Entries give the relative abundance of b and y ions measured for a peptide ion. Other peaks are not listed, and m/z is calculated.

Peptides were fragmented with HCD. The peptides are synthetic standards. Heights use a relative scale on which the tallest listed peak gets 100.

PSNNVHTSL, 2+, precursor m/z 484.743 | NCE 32
110.071=100[H immonium] 325.156=100[b6(2+)] 457.241=95[y4] 871.427=91[y8] 219.134=86[y2]
512.246=72[b5] 375.680=64[b7(2+)] 649.305=63[b6] 185.092=62[b2] 132.102=56[y1]
784.395=34[y7] 413.178=33[b4] 320.182=19[y3] 419.196=18[b8(2+)] 299.135=15[b3]
670.352=12[y6] 556.309=9[y5]

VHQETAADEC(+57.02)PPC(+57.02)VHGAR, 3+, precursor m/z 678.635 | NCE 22
899.386=100[y16(2+)] 447.224=82[y8(2+)] 237.135=53[b2] 893.441=53[y8] 1141.458=26[b10]
835.357=19[y15(2+)] 796.388=18[y7] 981.427=16[b9] 527.240=13[y9(2+)] 770.835=13[y14(2+)]
852.385=13[b8] 491.217=11[b9(2+)] 591.761=11[y10(2+)] 365.193=10[b3] 571.233=10[b10(2+)]
684.793=8[y12(2+)] 1053.472=8[y9] 303.178=6[y3] 494.236=6[b4] 649.274=6[y11(2+)]
666.321=6[b6] 737.358=6[b7] 866.364=6[b15(2+)] 175.119=5[y1] 930.394=5[b17(2+)]
440.236=3[y4] 595.283=3[b5] 720.311=3[y13(2+)] 797.835=3[b14(2+)]

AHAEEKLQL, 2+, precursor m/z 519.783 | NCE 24
209.103=100[b2] 830.462=49[y7] 484.264=41[y8(2+)] 454.235=36[b8(2+)] 280.140=20[b3]
260.160=10[y2] 759.425=10[y6] 779.405=7[b7] 409.183=6[b4] 538.226=5[b5]
630.382=5[y5] 666.321=4[b6] 373.245=3[y3] 501.340=3[y4] 132.102=1[y1]
390.206=1[b7(2+)] 907.463=1[b8]

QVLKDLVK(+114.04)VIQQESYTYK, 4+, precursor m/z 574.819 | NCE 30
661.319=100[y5] 790.362=61[y6] 918.420=43[y7] 411.224=32[y3] 310.176=27[y2]
574.287=27[y4] 750.888=20[y11(2+)] 147.113=18[y1] 796.493=17[b7] 1046.479=14[y8]
697.424=12[b6] 228.134=10[b2] 584.340=9[b5] 341.218=7[b3] 1159.563=7[y9]
625.895=6[b10(2+)] 460.285=5[b11(3+)] 519.819=5[b8(2+)] 689.924=5[b11(2+)] 523.743=4[y8(2+)]
800.422=4[y12(2+)] 287.647=3[y4(2+)] 331.163=3[y5(2+)] 417.599=3[b10(3+)] 459.714=3[y7(2+)]
1038.631=3[b8] 1258.631=3[y10] 580.285=2[y9(2+)]

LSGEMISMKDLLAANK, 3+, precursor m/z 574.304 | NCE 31
804.410=100[y15(2+)] 760.894=61[y14(2+)] 1090.593=35[y10] 201.123=34[b2] 261.156=28[y2]
147.113=26[y1] 667.862=21[y12(2+)] 403.230=20[y4] 602.342=18[y11(2+)] 744.425=18[y7]
545.800=15[y10(2+)] 872.520=14[y8] 1003.560=14[y9] 332.193=13[y3] 516.314=12[y5]
1203.677=10[y11] 258.145=8[b3] 372.716=8[y7(2+)] 629.398=8[y6] 518.228=7[b5]
732.383=7[y13(2+)] 502.284=5[y9(2+)] 1205.590=5[b11] 436.764=4[y8(2+)] 387.187=3[b4]
131.081=2[y2(2+)] 730.878=2[b14(2+)]

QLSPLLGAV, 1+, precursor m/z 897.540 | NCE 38
242.150=100[b2] 329.182=47[b3] 189.123=23[y2] 569.366=18[y6] 539.319=15[b5]
359.229=14[y4] 426.235=12[b4] 246.145=11[y3] 118.086=7[y1] 652.403=4[b6]

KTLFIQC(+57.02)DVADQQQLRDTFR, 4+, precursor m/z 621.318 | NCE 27
689.347=100[y11(2+)] 653.829=37[y10(2+)] 738.881=30[y12(2+)] 876.410=29[y14(2+)] 796.395=24[y13(2+)]
596.315=23[y9(2+)] 603.386=18[b5] 490.302=13[b4] 1006.503=11[b8] 731.445=8[b6]
343.234=5[b3] 366.226=5[b6(2+)] 503.755=5[b8(2+)] 584.609=5[y14(3+)] 175.119=4[y1]
532.286=4[y8(2+)] 940.439=4[y15(2+)] 423.235=3[y3] 627.295=3[y15(3+)] 230.150=2[b2]
446.241=2[b7(2+)] 468.257=2[y7(2+)] 553.289=2[b9(2+)] 1105.571=2[b9] 347.685=1[y5(2+)]
436.221=1[y10(3+)] 459.901=1[y11(3+)] 492.923=1[y12(3+)] 664.990=1[y16(3+)]

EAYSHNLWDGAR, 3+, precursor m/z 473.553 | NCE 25
418.204=100[y4] 303.178=50[y3] 604.284=41[y5] 609.786=28[y10(2+)] 528.255=24[y9(2+)]
484.738=12[y8(2+)] 645.305=7[y11(2+)] 831.411=6[y7] 175.119=5[y1] 302.646=5[y5(2+)]
201.087=3[b2] 209.606=3[y4(2+)] 717.368=3[y6] 815.368=3[b7] 246.156=2[y2]
359.188=1[y6(2+)] 702.284=1[b6]

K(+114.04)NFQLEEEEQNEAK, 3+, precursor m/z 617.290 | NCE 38
632.315=100[b4] 718.337=70[y6] 461.235=68[y4] 218.150=67[y2] 504.257=67[b3]
976.422=65[y8] 357.188=63[b2] 847.379=56[y7] 589.294=54[y5] 745.399=50[b5]
147.113=43[y1] 1105.464=25[y9] 347.193=24[y3] 874.442=20[b6]

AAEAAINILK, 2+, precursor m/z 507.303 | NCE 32
143.081=100[b2] 742.482=86[y7] 671.445=65[y6] 871.525=59[y8] 487.324=56[y4]
272.124=46[b3] 600.408=43[y5] 260.197=21[y2] 147.113=17[y1] 373.281=14[y3]
343.161=13[b4] 942.562=8[y9] 414.198=5[b5] 300.708=3[y5(2+)] 336.226=3[y6(2+)]
371.745=2[y7(2+)] 527.282=1[b6] 641.325=1[b7]